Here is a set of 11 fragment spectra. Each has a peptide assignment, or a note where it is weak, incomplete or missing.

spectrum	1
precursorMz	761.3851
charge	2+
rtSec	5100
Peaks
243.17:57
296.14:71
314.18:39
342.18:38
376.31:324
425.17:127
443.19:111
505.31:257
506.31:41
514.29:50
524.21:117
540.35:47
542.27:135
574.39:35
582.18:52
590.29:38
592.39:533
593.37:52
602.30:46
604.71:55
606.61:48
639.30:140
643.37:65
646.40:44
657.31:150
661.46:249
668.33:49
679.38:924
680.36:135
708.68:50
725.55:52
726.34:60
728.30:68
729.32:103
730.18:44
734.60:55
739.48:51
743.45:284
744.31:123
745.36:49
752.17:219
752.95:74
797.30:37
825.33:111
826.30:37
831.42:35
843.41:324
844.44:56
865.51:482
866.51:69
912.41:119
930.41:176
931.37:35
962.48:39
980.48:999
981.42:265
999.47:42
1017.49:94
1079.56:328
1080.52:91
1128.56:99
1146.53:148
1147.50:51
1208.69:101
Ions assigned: 296.14: b3-18; 314.18: b3; 376.31: y1; 425.17: b4-18; 443.19: b4; 505.31: y2; 506.31: y2 isotope; 514.29: a5; 524.21: b5-18; 540.35: y7^2; 542.27: b5; 574.39: y3-18; 592.39: y3; 593.37: y3 isotope; 639.30: b6-18; 657.31: b6; 661.46: y9^2 or y4-18; 679.38: y4; 680.36: y4 isotope; 752.17: precursor-18^2; 825.33: b7-18; 826.30: b7-18 isotope; 843.41: b7; 844.44: b7 isotope; 865.51: y5; 866.51: y5 isotope; 912.41: b8-18; 930.41: b8; 931.37: b8 isotope; 962.48: y6-18; 980.48: y6; 981.42: y6 isotope; 999.47: b9-18; 1017.49: b9; 1079.56: y7; 1080.52: y7 isotope; 1128.56: b10-18; 1146.53: b10; 1147.50: b10 isotope; 1208.69: y8
Candidate peptides:
1) EALEVDWSSEK(+229.16) 0.99
Calculated mass: 1520.7561 Da | Intensity explained: 82% | Bonds covered: 8 of 10 | Protein match: SUMO-activating enzyme subunit 1 (SAE1, Q9UBE0) | Order not shown by the fragments: E1-L3

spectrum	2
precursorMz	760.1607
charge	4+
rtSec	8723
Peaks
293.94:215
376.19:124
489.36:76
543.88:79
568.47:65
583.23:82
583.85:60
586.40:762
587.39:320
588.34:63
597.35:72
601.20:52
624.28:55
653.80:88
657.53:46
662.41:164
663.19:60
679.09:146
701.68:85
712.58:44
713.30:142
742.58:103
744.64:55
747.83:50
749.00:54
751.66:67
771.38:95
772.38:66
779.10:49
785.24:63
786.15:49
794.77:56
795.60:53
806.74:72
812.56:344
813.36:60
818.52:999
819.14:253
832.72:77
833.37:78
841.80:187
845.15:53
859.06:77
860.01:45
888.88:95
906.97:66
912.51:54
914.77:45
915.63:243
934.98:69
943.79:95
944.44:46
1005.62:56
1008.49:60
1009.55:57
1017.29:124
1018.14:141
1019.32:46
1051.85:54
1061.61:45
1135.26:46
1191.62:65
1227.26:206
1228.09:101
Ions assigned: 293.94: y3^2; 376.19: y1; 489.36: y2; 583.23: b9^2; 586.40: y3; 587.39: y3 isotope; 657.53: y4; 662.41: b11^2; 679.09: y10^2; 713.30: b12^2; 771.38: y5; 779.10: y12^2; 841.80: b15^2; 943.79: b17^2; 1005.62: y7; 1017.29: b18^2
Candidate peptides:
1) SK(+229.16)PFAFGNSSATGSLFGFSFNAPLK(+229.16) 0.99
Calculated mass: 3036.6115 Da | Intensity explained: 36% | Bonds covered: 12 of 24 | Order not shown by the fragments: S1-S9, S10-A11, S14-L15, F16-G17, S19-F20

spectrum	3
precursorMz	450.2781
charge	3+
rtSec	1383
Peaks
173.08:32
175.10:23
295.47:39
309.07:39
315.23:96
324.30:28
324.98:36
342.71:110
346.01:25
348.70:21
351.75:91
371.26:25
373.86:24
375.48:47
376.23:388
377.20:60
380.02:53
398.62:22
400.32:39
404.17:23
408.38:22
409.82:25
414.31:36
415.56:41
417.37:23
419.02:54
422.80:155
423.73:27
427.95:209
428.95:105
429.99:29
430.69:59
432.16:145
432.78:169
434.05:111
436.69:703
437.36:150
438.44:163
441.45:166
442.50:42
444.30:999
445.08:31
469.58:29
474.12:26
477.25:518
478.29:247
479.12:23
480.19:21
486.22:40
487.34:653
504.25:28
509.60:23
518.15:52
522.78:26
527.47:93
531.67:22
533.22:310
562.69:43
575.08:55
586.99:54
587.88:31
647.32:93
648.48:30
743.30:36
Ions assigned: 315.23: y4-18^2; 342.71: b4-18^2; 351.75: b4^2; 376.23: y1; 377.20: y1 isotope; 427.95: b6-18^2; 432.16: y6^2; 436.69: b6^2; 444.30: precursor-18^3; 477.25: y2; 486.22: b2; 487.34: b7^2; 647.32: y4; 648.48: y4 isotope
Candidate peptides:
1) K(+229.16)QSEGLTK(+229.16) 0.40
2) (+229.16)-KQSEGLTK(+229.16) 0.10

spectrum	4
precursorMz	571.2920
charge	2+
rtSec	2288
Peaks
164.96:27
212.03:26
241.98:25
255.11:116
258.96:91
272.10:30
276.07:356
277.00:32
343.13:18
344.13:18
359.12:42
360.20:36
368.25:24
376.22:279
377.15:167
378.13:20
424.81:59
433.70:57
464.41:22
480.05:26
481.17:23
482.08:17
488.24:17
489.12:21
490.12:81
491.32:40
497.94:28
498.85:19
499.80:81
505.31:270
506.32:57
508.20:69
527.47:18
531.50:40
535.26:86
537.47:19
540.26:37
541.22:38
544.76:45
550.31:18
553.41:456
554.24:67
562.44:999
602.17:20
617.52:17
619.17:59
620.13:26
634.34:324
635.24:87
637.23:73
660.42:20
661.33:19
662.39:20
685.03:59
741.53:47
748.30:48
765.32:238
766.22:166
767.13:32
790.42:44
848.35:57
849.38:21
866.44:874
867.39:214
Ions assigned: 258.96: b2-17; 276.07: b2; 359.12: b3-18; 376.22: y1; 377.15: b3; 378.13: b3 isotope; 433.70: y5^2; 490.12: b4-18; 505.31: y2; 506.32: y2 isotope; 508.20: b4; 562.44: precursor-18^2; 619.17: b5-18; 634.34: y3; 635.24: y3 isotope; 637.23: b5; 765.32: y4; 848.35: y5-18; 866.44: y5; 867.39: y5 isotope
Candidate peptides:
1) FQTMEEK(+229.16) 0.99
Calculated mass: 1140.5688 Da | Intensity explained: 68% | Bonds covered: 5 of 6 | Protein match: Large ribosomal subunit protein uL3 (RPL3, P39023) | Order not shown by the fragments: F1-Q2

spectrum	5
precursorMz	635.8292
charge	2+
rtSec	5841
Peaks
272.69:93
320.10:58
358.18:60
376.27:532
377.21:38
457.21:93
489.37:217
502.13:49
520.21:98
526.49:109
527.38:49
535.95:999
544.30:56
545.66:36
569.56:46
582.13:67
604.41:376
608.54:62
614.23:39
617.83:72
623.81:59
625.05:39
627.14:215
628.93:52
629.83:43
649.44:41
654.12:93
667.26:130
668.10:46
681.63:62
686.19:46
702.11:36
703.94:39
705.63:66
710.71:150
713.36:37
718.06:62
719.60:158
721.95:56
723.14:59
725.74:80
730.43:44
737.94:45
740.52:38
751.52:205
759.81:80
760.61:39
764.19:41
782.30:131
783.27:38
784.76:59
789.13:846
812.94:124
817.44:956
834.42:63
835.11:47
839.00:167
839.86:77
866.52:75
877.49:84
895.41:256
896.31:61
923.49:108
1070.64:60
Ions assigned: 320.10: a3; 358.18: y1-18; 376.27: y1; 489.37: y2; 502.13: b5-18; 520.21: b5; 535.95: y7^2; 604.41: y3; 627.14: precursor-18^2; 667.26: b6; 668.10: b6 isotope; 751.52: y4; 782.30: b7; 783.27: b7 isotope; 866.52: y5; 895.41: b8; 896.31: b8 isotope; 923.49: y6; 1070.64: y7
Candidate peptides:
1) AEFGDFDIK(+229.16) 0.99
Calculated mass: 1269.6444 Da | Intensity explained: 44% | Bonds covered: 7 of 8 | Protein match: PHD finger protein 6 (PHF6, Q8IWS0) | Order not shown by the fragments: A1-E2

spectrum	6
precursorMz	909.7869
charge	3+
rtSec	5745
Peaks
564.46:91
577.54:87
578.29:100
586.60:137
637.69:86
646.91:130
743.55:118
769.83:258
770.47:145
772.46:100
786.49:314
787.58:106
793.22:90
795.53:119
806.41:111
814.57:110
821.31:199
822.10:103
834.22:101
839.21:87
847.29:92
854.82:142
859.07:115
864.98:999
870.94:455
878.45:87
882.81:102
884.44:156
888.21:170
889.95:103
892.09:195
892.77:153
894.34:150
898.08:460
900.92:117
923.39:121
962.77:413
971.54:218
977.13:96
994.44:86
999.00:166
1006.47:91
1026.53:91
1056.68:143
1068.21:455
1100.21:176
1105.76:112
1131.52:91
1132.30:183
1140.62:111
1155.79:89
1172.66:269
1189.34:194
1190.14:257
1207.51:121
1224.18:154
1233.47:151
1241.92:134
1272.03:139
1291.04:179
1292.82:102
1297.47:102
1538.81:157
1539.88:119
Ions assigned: 769.83: y14^2; 786.49: y8; 787.58: y8 isotope; 870.94: b23^3; 923.39: y9; 962.77: b16-18^2; 971.54: b16^2; 999.00: y16^2; 1056.68: y17^2; 1100.21: y18^2; 1140.62: b20^2; 1172.66: b10-17; 1207.51: y20^2; 1241.92: b22^2; 1272.03: y22^2; 1538.81: y14; 1539.88: y14 isotope
Candidate peptides:
1) QGGASQSDK(+229.16)TPEELFHPLGADSQV 0.90
Calculated mass: 2726.3350 Da | Intensity explained: 32% | Bonds covered: 11 of 23 | Protein match: Solute carrier family 2, facilitated glucose transporter member 1 (SLC2A1, P11166) | Order not shown by the fragments: Q1-G2, G3-A4, S5-Q6, K9-T10, P11-F15, P17-A20, D21-S22

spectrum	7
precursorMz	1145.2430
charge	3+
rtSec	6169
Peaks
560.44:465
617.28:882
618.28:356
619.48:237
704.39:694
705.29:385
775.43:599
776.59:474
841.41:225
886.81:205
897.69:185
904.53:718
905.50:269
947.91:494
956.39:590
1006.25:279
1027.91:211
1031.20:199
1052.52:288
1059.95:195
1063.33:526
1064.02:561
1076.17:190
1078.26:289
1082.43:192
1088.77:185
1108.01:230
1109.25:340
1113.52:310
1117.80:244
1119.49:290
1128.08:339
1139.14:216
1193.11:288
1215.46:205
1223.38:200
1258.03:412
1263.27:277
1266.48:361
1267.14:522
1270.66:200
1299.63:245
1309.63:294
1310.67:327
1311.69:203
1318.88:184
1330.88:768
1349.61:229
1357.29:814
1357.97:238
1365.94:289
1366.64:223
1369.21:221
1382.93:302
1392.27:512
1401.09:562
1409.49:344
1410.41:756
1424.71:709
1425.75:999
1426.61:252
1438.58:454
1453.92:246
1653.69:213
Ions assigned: 560.44: y3; 617.28: y4; 618.28: y4 isotope; 704.39: y5; 705.29: y5 isotope; 775.43: y6; 904.53: y7; 905.50: y7 isotope; 956.39: b18^2; 1063.33: b20^2; 1117.80: y19^2; 1258.03: y22^2; 1309.63: y11; 1365.94: b26^2; 1409.49: b27^2; 1424.71: y12
Candidate peptides:
1) LVSQTGPVHAPIFTM(+15.99)SVEVDGNSFEASGPSK(+229.16) 0.90
Calculated mass: 3432.7074 Da | Intensity explained: 33% | Bonds covered: 10 of 30 | Protein match: Interleukin enhancer-binding factor 3 (ILF3, Q12906) | Order not shown by the fragments: L1-H9, A10-I12, F13-E18, G21-F24, P29-K31

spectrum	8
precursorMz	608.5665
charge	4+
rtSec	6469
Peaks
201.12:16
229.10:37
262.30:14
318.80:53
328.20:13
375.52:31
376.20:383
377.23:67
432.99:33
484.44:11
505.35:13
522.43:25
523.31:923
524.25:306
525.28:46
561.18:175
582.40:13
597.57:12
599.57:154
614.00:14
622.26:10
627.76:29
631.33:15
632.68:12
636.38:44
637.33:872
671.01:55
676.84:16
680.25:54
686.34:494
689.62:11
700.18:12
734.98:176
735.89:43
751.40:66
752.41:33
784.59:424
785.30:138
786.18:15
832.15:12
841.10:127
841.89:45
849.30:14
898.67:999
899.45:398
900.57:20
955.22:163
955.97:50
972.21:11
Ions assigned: 318.80: y3^2; 376.20: y1; 377.23: y1 isotope; 523.31: y2; 524.25: y2 isotope; 561.18: b15^3; 599.57: b16^3; 636.38: y3; 637.33: b17^3; 686.34: b18^3; 734.98: b13^2; 751.40: y4; 752.41: y4 isotope; 784.59: b14^2; 841.10: b15^2; 898.67: b16^2; 955.22: b17^2
Candidate peptides:
1) NTHATTHNAYDLEVIDIFK(+229.16) 0.90
Calculated mass: 2430.2382 Da | Intensity explained: 82% | Bonds covered: 6 of 18 | Protein match: Poly [ADP-ribose] polymerase 1 (PARP1, P09874) | Order not shown by the fragments: N1-E13

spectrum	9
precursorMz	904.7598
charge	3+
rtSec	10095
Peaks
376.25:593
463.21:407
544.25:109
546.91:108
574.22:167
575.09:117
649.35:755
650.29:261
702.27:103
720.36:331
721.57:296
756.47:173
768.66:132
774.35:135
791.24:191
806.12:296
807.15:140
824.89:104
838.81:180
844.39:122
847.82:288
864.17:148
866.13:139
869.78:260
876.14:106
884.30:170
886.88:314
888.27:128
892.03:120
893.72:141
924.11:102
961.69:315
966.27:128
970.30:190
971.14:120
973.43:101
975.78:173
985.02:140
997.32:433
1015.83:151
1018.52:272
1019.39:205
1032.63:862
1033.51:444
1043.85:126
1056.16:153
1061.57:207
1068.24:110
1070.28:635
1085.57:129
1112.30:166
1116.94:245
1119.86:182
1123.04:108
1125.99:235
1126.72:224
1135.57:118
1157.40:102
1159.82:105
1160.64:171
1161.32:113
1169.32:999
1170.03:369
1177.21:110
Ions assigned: 376.25: y1; 463.21: y2; 546.91: y7^2; 574.22: b5; 649.35: y3; 650.29: y3 isotope; 720.36: y4; 774.35: b7; 791.24: y5; 847.82: y12^2; 961.69: b16^2; 997.32: b17^2; 1018.52: b9; 1019.39: b9 isotope; 1032.63: b18^2; 1070.28: y16^2; 1119.86: y17^2; 1169.32: y18^2 or b20^2
Candidate peptides:
1) DYPVVSIEDPFDQDDWAAWSK(+229.16) 0.99
Calculated mass: 2711.2594 Da | Intensity explained: 48% | Bonds covered: 10 of 20 | Protein match: Gamma-enolase (ENO2, P09104) | Order not shown by the fragments: D1-V4, S6-I7, E8-D9, P10-D14, D15-W16

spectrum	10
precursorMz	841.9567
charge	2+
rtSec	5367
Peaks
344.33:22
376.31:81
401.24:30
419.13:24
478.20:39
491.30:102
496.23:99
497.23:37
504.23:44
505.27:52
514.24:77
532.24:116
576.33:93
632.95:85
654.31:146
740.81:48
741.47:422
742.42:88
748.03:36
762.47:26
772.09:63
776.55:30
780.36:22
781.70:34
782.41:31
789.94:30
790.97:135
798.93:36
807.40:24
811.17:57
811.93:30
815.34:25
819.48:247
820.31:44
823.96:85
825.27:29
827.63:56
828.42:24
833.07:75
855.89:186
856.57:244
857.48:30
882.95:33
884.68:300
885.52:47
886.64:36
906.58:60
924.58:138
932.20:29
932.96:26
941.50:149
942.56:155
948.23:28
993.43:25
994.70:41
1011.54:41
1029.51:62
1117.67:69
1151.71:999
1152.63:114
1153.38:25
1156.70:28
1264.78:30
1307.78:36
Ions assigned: 376.31: y1; 401.24: b4-18; 419.13: b4; 491.30: y2; 504.23: a5; 514.24: b5-18; 532.24: b5; 576.33: y8^2; 632.95: y9^2; 654.31: y3; 741.47: y4; 742.42: b7; 748.03: y11^2; 833.07: precursor-18^2; 924.58: b9-18 or y6-17; 941.50: y6; 942.56: b9; 1011.54: b10-18; 1029.51: b10; 1151.71: y8; 1152.63: y8 isotope; 1264.78: y9; 1307.78: b12
Candidate peptides:
1) STTELPLTVSYDK(+229.16) 0.99
Calculated mass: 1681.8977 Da | Intensity explained: 55% | Bonds covered: 8 of 12 | Protein match: Lipid scramblase CLPTM1L (CLPTM1L, Q96KA5) | Order not shown by the fragments: S1-T2, T3-E4, P6-L7, T8-V9

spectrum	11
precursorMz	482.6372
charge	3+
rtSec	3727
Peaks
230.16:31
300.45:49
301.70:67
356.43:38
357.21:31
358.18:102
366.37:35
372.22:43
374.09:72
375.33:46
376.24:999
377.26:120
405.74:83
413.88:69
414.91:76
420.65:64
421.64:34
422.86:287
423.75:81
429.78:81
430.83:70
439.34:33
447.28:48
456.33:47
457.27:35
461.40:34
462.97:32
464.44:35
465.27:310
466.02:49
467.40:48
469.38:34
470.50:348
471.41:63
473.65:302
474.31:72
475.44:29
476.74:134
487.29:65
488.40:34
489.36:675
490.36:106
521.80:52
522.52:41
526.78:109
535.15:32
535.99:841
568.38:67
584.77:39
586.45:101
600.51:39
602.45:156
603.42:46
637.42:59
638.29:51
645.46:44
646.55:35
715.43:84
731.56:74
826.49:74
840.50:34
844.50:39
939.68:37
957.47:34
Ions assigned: 358.18: b4^2 or y1-18; 366.37: y4^2; 376.24: y1; 377.26: y1 isotope; 422.86: b5^2; 470.50: b6-18^2; 476.74: precursor-18^3; 489.36: y2; 490.36: y2 isotope; 526.78: b7-18^2; 535.99: b7^2; 600.51: b3; 602.45: y3; 603.42: y3 isotope; 715.43: b4; 731.56: y4; 826.49: b5-18; 844.50: b5; 957.47: b6
Candidate peptides:
1) LEK(+229.16)DEIIK(+229.16) 0.80
2) (+229.16)-EDSGLILLK(+229.16) 0.05

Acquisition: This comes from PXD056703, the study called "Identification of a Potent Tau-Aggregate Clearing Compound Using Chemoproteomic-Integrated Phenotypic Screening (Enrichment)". Organism of origin: Homo sapiens. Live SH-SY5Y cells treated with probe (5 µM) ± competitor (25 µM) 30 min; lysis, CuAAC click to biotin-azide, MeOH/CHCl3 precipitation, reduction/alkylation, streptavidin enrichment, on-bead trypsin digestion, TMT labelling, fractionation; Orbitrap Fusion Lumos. Proteins were digested with trypsin. Setup: Orbitrap Fusion Lumos, CID. MS2 resolution: low (0.5 m/z tolerance).